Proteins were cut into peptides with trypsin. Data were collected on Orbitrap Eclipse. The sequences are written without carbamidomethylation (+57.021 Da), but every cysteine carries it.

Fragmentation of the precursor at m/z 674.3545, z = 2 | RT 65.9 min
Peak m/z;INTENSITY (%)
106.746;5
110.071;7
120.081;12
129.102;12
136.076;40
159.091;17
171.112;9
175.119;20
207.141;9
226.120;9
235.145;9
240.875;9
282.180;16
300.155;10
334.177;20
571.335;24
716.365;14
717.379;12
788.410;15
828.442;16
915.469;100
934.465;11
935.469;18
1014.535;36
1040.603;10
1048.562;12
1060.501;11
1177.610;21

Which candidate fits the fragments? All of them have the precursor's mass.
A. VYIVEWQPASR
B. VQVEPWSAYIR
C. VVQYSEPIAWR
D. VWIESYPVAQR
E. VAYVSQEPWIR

Chosen: E (VAYVSQEPWIR).

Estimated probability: 0.99
Ions assigned:
136.076 → Imm-Y
159.091 → Imm-W
171.112 → b2
175.119 → y1
334.177 → b3
571.335 → y4
828.442 → y6
915.469 → y7
1014.535 → y8
1060.501 → b9
1177.610 → y9